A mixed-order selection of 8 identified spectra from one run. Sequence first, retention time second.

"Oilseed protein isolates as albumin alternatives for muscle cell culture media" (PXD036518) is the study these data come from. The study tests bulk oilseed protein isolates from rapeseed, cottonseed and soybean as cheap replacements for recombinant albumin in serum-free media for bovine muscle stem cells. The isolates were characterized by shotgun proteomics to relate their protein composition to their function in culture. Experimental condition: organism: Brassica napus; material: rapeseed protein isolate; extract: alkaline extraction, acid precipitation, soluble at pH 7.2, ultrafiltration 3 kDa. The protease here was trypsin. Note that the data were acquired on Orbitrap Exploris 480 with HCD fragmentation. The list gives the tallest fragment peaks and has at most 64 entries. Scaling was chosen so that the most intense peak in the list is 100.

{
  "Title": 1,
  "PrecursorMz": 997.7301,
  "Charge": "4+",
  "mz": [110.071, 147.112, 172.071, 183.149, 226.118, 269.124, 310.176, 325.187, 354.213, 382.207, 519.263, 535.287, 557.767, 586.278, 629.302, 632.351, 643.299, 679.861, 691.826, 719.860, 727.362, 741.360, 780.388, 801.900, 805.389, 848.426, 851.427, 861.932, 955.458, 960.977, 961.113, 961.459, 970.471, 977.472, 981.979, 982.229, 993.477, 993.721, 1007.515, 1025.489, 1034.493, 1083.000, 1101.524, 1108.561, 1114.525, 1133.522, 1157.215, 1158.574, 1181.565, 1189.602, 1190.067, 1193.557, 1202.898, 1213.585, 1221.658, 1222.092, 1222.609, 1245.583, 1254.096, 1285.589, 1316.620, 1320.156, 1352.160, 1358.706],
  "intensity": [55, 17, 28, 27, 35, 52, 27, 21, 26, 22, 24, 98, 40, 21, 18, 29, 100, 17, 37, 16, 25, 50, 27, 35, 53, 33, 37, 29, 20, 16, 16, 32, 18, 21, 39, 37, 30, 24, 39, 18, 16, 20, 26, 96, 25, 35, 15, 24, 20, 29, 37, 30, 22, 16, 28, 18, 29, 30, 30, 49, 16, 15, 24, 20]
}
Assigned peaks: 147.11 is y1 +K | 310.18 is y2 +Y | 535.29 is y4 +PQ | 780.39 is y7 +SSA | 851.43 is y8 +A | 1007.52 is y10 +GV | 1108.56 is y11 +T | 1358.71 is y13 +HI | 679.86 is y13(2+) | 801.90 is y15(2+) +PM[+15.9949] | 1025.49 is y19(2+) | 1083.00 is y20(2+) +D | 1133.52 is y21(2+) +T | 1190.07 is y22(2+) +L | 1254.10 is y23(2+) +Q | 1352.16 is y25(2+) +PV | 1157.22 is y32(3+) | 1202.90 is y33(3+) +H | 172.07 is b2 +GN | 269.12 is b3 +P | 382.21 is b4 +I | 519.26 is b5 +H | 632.35 is b6 +L | 848.43 is b8 +TD | 977.47 is b9 +E | 1114.53 is b10 +H | 557.77 is b10(2+) | 586.28 is b11(2+) +G | 1285.59 is b12 +N | 643.30 is b12(2+) | 691.83 is b13(2+) +P | 741.36 is b14(2+) +V | 805.39 is b15(2+) +Q | 861.93 is b16(2+) +L | 1034.49 is b19(2+) +TDE | 1193.56 is b22(2+) +FGN | 1101.52 is y21-CH4SO(2+) | 1222.09 is y23-CH4SO(2+) | 1245.58 is y23-NH3(2+) | 1320.16 is y25-CH4SO(2+) | 961.46 is b18-NH3(2+) | 354.21 is a4 | 993.48 is parent-NH3(4+) | 226.12 is internal PQ | 325.19 is internal NPI | 110.07 is immonium H | 993.72 is parent-NH3(4+) 13C
Possible sequences: {"GNPIHLTDEHGNPVQLTDEFGNPM[+15.9949]HITGVASSAPQYK": 0.99}
Elution time: 49.1 minutes

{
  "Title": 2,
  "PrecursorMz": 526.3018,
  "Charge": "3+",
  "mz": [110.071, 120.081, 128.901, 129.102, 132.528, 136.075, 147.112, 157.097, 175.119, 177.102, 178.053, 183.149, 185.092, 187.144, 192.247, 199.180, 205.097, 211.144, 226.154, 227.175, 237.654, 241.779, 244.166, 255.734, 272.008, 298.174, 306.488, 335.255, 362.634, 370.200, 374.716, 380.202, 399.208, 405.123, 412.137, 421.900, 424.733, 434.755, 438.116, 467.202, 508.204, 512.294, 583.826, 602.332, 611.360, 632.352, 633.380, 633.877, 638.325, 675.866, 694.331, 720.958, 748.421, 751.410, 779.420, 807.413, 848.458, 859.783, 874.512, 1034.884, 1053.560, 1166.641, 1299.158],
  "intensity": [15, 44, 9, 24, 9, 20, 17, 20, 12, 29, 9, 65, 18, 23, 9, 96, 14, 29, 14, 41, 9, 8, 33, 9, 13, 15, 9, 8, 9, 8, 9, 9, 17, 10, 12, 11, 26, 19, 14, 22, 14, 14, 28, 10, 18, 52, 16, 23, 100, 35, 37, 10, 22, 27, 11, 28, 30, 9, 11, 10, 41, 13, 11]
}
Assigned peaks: 175.12 is y1 +R | 399.21 is y3 +HS | 512.29 is y4 +L | 611.36 is y5 +V | 748.42 is y6 +H | 374.72 is y6(2+) | 1053.56 is y9 +GFT | 1166.64 is y10 +L | 583.83 is y10(2+) | 632.35 is y11(2+) +P | 675.87 is y12(2+) +S | 227.18 is b2 +LI | 199.18 is a2 | 298.17 is internal ISP | 110.07 is immonium H | 120.08 is immonium F
Possible sequences: {"LISPLGFTHVLHSR": 0.99}
Elution time: 46.6 minutes

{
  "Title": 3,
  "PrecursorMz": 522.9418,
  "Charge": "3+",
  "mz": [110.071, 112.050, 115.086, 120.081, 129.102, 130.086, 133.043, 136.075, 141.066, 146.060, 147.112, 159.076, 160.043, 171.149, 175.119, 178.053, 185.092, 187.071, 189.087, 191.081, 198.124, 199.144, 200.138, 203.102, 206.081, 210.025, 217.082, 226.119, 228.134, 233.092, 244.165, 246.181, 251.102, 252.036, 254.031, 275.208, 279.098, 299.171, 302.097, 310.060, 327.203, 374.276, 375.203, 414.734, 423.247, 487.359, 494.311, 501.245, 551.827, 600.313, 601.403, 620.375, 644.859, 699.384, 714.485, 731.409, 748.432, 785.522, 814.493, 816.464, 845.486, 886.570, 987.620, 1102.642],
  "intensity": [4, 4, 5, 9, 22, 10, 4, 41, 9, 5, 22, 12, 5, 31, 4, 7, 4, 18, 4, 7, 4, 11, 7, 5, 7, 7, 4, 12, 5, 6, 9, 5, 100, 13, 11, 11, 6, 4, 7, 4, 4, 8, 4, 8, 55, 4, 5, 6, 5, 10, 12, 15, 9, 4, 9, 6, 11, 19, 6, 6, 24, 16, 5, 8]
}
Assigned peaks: 147.11 is y1 +K | 275.21 is y2 +K | 374.28 is y3 +V | 487.36 is y4 +I | 601.40 is y5 +N | 714.49 is y6 +L | 785.52 is y7 +A | 886.57 is y8 +T | 987.62 is y9 +T | 494.31 is y9(2+) | 1102.64 is y10 +D | 551.83 is y10(2+) | 644.86 is y12(2+) +GE | 279.10 is b2 +DY | 129.10 is y1-H2O | 130.09 is y1-NH3 | 251.10 is a2 | 159.08 is internal GE-CO | 185.09 is internal TT-H2O | 187.07 is internal GE | 189.09 is internal DT-CO | 200.14 is internal LN-CO | 203.10 is internal TT | 217.08 is internal DT | 228.13 is internal LN | 299.17 is internal ALN | 302.10 is internal GED | 327.20 is internal NIV | 136.08 is immonium Y
Possible sequences: {"DYGEDTTALNIVKK": 0.90}
Elution time: 43.4 minutes

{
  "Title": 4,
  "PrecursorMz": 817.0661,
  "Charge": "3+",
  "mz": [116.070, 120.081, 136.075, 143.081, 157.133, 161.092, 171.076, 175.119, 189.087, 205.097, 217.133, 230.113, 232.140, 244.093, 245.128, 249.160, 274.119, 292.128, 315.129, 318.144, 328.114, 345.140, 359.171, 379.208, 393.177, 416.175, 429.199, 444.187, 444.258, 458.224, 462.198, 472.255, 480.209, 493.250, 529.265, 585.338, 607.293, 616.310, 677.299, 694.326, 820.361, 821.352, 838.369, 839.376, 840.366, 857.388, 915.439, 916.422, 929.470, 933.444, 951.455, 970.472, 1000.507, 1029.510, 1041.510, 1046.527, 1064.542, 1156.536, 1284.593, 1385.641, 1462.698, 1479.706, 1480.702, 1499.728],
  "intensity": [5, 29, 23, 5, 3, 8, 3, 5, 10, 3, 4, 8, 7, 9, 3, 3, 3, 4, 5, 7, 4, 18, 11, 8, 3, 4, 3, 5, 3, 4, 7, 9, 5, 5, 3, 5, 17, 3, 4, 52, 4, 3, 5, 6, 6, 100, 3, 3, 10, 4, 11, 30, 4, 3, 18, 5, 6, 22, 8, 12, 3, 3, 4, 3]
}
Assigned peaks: 175.12 is y1 +R | 232.14 is y2 +G | 379.21 is y3 +F | 493.25 is y4 +N | 607.29 is y5 +N | 694.33 is y6 +S | 857.39 is y7 +Y | 429.20 is y7(2+) | 970.47 is y8 +I | 1041.51 is y9 +A | 1156.54 is y10 +D | 1284.59 is y11 +Q | 1385.64 is y12 +T | 189.09 is b2 +ST | 393.18 is b4 +FG | 480.21 is b5 +S | 838.37 is b8 +PFN | 951.46 is b9 +L | 1064.54 is b10 +L | 1479.71 is b14 | 677.30 is y6-NH3 | 839.38 is y7-H2O | 840.37 is y7-NH3 | 1480.70 is y13-H2O | 171.08 is b2-H2O | 318.14 is b3-H2O | 462.20 is b5-H2O | 820.36 is b8-H2O | 821.35 is b8-NH3 | 933.44 is b9-H2O | 1046.53 is b10-H2O | 161.09 is a2 | 205.10 is internal FG | 217.13 is internal PF-CO | 230.11 is internal TQ | 244.09 is internal QD | 245.13 is internal PF | 274.12 is internal FGS-H2O | 292.13 is internal FGS | 315.13 is internal QDA | 345.14 is internal TQD | 359.17 is internal PFN | 416.18 is internal TQDA | 458.22 is internal LTQD | 472.26 is internal PFNL | 585.34 is internal PFNLL | 120.08 is immonium F | 136.08 is immonium Y
Possible sequences: {"STFGSPFNLLTQDAIYSNNFGR": 0.99}
Elution time: 66.0 minutes

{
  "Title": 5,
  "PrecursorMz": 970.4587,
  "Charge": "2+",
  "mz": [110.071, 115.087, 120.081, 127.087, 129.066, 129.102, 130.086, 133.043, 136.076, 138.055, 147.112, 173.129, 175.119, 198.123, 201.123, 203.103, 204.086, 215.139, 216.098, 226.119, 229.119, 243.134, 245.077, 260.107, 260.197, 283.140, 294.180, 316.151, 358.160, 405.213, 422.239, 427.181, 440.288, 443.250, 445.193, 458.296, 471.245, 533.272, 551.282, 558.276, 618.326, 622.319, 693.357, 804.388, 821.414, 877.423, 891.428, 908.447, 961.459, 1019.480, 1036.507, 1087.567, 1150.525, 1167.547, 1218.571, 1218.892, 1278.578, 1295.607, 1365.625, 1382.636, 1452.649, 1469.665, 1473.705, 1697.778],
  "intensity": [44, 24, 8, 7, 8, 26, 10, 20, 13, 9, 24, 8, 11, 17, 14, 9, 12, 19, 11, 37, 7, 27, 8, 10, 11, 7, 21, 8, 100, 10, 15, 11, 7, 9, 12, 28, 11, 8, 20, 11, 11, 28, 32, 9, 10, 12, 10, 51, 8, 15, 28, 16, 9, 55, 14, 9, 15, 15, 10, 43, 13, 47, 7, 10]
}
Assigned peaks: 147.11 is y1 +K | 294.18 is y2 +F | 422.24 is y3 +Q | 551.28 is y4 +E | 622.32 is y5 +A | 693.36 is y6 +A | 821.41 is y7 +Q | 908.45 is y8 +S | 1036.51 is y9 +Q | 1167.55 is y10 +M | 1295.61 is y11 +Q | 1382.64 is y12 +S | 1469.67 is y13 +S | 1697.78 is y15 +DL | 243.13 is b2 +IE | 358.16 is b3 +D | 471.25 is b4 +L | 558.28 is b5 +S | 129.10 is y1-H2O | 130.09 is y1-NH3 | 405.21 is y3-NH3 | 533.27 is y4-H2O | 804.39 is y7-NH3 | 891.43 is y8-NH3 | 1019.48 is y9-NH3 | 1150.53 is y10-NH3 | 1278.58 is y11-NH3 | 1452.65 is y13-NH3 | 215.14 is a2 | 443.25 is a4 | 961.46 is parent-H2O(2+) | 173.13 is internal LS-CO | 201.12 is internal LS | 216.10 is internal SQ | 229.12 is internal DL | 245.08 is internal ED | 260.11 is internal QM | 316.15 is internal DLS | 445.19 is internal EDLS | 120.08 is immonium F
Possible sequences: {"IEDLSSQMQSQAAEQFK": 0.99}
Elution time: 48.1 minutes

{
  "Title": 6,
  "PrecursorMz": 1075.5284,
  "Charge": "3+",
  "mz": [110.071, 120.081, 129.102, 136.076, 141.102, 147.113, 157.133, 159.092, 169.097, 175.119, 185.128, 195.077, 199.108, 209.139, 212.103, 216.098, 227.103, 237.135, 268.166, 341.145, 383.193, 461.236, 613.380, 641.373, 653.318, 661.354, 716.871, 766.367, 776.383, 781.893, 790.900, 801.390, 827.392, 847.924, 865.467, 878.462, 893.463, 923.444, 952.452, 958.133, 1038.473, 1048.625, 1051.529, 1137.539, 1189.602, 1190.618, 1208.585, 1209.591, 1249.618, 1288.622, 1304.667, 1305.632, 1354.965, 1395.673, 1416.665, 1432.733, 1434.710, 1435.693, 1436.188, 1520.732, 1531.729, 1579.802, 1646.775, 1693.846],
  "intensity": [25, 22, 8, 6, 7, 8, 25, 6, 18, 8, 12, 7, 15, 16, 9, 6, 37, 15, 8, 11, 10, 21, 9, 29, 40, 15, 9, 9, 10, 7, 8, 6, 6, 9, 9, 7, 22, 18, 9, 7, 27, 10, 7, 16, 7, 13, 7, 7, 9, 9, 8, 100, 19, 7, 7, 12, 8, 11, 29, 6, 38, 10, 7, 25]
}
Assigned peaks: 147.11 is y1 +K | 461.24 is y4 +ANE | 661.35 is y6 +TV | 776.38 is y7 +D | 923.44 is y8 +F | 1038.47 is y9 +D | 1137.54 is y10 +V | 1208.59 is y11 +A | 1305.63 is y12 +P | 653.32 is y12(2+) | 1531.73 is y14 +PE | 766.37 is y14(2+) | 1520.73 is y27(2+) | 185.13 is b2 +AI | 893.46 is b8 | 1304.67 is b12 | 1432.73 is b13 +Q | 716.87 is b13(2+) | 1579.80 is b14 +F | 1693.85 is b15 +N | 129.10 is y1-H2O | 1416.67 is y13-H2O | 383.19 is b4-NH3 | 781.89 is b14-NH3(2+) | 157.13 is a2 | 865.47 is a8 | 141.10 is internal PA-CO | 169.10 is internal PA | 199.11 is internal PE-CO | 212.10 is internal NP | 216.10 is internal NT | 227.10 is internal PE | 268.17 is internal PAV | 341.15 is internal NPE | 110.07 is immonium H | 120.08 is immonium F | 159.09 is immonium W | 1209.59 is y11 13C
Possible sequences: {"AINTGWLHPSINQFNPEPAVDFDTVANEK": 0.99}
Elution time: 58.6 minutes

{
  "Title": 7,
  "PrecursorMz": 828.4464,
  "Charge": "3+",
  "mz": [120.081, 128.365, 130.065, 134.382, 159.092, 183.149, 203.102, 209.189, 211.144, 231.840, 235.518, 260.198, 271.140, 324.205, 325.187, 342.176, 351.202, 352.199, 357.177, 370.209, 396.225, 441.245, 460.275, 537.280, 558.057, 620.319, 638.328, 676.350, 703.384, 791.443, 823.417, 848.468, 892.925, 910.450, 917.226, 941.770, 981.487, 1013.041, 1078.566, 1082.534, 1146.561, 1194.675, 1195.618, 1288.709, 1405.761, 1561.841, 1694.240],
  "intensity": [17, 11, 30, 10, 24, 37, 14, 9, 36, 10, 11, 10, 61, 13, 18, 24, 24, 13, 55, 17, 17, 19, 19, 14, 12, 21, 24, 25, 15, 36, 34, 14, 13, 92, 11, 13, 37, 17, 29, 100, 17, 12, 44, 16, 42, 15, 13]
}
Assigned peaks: 260.20 is y2 +IK | 460.28 is y4 +EA | 676.35 is y6 +SE | 823.42 is y7 +F | 910.45 is y8 +S | 981.49 is y9 +A | 1082.53 is y10 +T | 1195.62 is y11 +I | 1405.76 is y13 +PL | 703.38 is y13(2+) | 271.14 is b3 +VNG | 370.21 is b4 +V | 441.25 is b5 +A | 791.44 is b9 | 1078.57 is b11 +WT | 1288.71 is b13 +PL | 1013.04 is y19-H2O(2+) | 352.20 is b4-H2O | 183.15 is internal PL-CO | 211.14 is internal PL | 325.19 is internal GVAP | 342.18 is internal NGVA | 351.20 is internal PGPV | 537.28 is internal PGPVW | 638.33 is internal PGPVWT | 120.08 is immonium F | 159.09 is immonium W
Possible sequences: {"VNGVAPGPVWTPLITASFSEEAIK": 0.99}
Elution time: 66.2 minutes

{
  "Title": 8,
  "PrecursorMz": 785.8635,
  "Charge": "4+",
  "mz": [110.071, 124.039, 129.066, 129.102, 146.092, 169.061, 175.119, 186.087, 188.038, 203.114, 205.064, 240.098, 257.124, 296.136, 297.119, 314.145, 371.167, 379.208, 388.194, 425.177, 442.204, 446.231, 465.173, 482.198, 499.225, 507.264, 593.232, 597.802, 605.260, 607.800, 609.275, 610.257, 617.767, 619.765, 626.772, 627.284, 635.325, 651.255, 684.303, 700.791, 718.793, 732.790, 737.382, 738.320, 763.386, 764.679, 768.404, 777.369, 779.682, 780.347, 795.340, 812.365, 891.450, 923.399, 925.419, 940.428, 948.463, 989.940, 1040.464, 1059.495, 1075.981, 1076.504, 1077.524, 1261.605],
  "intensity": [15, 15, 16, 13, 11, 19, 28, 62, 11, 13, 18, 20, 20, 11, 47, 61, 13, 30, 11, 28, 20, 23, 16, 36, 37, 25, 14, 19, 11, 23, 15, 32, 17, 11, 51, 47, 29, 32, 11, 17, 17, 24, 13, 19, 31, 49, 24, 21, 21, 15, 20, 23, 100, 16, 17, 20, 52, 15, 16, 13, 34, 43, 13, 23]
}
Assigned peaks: 175.12 is y1 +R | 379.21 is y3 +GF | 507.26 is y4 +Q | 635.33 is y5 +Q | 763.39 is y6 +Q | 891.45 is y7 +Q | 948.46 is y8 +G | 1261.61 is y11 +GQQ | 186.09 is b2 +GQ | 314.15 is b3 +Q | 371.17 is b4 +G | 499.23 is b5 +Q | 627.28 is b6 +Q | 684.30 is b7 +G | 812.37 is b8 +Q | 940.43 is b9 +Q | 1059.50 is y9-NH3 | 169.06 is b2-NH3 | 296.14 is b3-H2O | 297.12 is b3-NH3 | 482.20 is b5-NH3 | 609.28 is b6-H2O | 610.26 is b6-NH3 | 795.34 is b8-NH3 | 923.40 is b9-NH3 | 257.12 is internal QQ | 442.20 is internal QQGQ
Possible sequences: {"GQQGQQGQQGQQGQQGQQGQQGQQQQGFR": 0.99}
Elution time: 31.2 minutes